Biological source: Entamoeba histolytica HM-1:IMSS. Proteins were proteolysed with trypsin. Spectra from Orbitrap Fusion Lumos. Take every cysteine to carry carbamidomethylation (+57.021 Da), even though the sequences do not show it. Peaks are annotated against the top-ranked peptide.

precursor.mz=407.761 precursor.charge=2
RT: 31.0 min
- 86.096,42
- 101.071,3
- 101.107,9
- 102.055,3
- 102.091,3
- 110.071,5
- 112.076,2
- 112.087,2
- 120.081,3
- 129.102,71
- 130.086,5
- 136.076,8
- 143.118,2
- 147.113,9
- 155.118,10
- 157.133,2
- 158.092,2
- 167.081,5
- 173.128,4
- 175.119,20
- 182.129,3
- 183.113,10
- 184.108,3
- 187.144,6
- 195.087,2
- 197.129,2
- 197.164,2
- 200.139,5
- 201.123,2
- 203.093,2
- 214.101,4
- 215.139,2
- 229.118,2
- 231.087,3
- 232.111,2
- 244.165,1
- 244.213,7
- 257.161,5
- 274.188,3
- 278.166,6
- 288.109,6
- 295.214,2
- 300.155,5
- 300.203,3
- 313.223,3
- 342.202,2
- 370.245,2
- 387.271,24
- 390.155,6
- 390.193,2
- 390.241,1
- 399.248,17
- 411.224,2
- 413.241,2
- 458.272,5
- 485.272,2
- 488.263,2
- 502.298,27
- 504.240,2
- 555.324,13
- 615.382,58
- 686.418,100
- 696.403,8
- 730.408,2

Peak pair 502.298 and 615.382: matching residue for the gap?
gap=113.084; residue=leucine or isoleucine (L/I); residue mass=113.084

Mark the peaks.
y6 686.418 | y5 615.382 | Imm-L/I 86.096 | y4 502.298 | y3 387.271 | y1 175.119 | prec-NH3(2+) 399.248 | b2-NH3 183.113 | a1 101.107 | b2 200.139 | internal AID 300.155 | y2-NH3 257.161 | b2-H2O 182.129 | b3 313.223 | y2 274.188 | internal ID 229.118 | internal AIDI 413.241 | y1-NH3 158.092 | internal ID-CO 201.123 | y4-NH3 485.272 | b3-H2O 295.214 | y3-NH3 370.245 | Imm-R-NH3 112.087 | internal IDI 342.202 | b4-NH3 411.224

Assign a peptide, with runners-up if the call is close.
KAIDIVR
Chance of being right: 0.99